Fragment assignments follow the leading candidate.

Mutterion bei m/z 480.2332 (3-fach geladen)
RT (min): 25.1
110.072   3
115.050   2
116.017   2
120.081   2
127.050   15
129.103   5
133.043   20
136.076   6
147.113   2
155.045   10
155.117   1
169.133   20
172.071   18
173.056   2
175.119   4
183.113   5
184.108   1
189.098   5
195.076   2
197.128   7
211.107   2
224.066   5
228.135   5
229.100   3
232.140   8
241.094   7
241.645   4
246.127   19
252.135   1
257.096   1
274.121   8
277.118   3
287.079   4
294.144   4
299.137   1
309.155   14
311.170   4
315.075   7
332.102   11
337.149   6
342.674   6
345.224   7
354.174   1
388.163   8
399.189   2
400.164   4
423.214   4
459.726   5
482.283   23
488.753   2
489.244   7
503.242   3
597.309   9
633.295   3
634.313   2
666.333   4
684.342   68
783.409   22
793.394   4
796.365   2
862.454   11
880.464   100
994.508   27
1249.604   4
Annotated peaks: 175.119 -> y1 | 232.140 -> y2 | 345.224 -> y3 | 482.283 -> y4 | 241.645 -> y4^2 | 597.309 -> y5 | 684.342 -> y6 | 342.674 -> y6^2 | 783.409 -> y7 | 880.464 -> y8 | 994.508 -> y9 | 634.313 -> y11^2 | 423.214 -> y11^3 | 172.071 -> b2 | 332.102 -> b3 | 666.333 -> y6-H2O | 862.454 -> y8-H2O | 488.753 -> y9-H2O^2 | 489.244 -> y9-NH3^2 | 1249.604 -> y11-H2O | 155.045 -> b2-NH3 | 315.075 -> b3-NH3 | 169.133 -> internal PV-CO | 197.128 -> internal PV | 228.135 -> internal LN | 246.127 -> internal C[Carbamidomethyl]L-CO | 274.121 -> internal C[Carbamidomethyl]L | 311.170 -> internal NPV | 388.163 -> internal NC[Carbamidomethyl]L | 399.189 -> internal PVSD | 110.072 -> immonium H | 133.043 -> immonium C(cam)
ID: GNC[Carbamidomethyl]LNPVSDHIGR
Probability correct: 0.99
PTMs: carbamidomethylation on C3; Explained intensity: 78%; Taxon: Sordaria macrospora; Precursor neutral mass: 1437.678 Da; Peptide ends: one end was not made by the enzyme; Order not shown by the fragments: G1-N2

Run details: Source species: Sordaria macrospora. The sample: strain: R19027 (wild type); genotype: wild type; genome: PRJNA391581; material: mycelium; time: 7 days; medium: BMM liquid medium; method: trypsin digestion, pH 8. Protease: trypsin.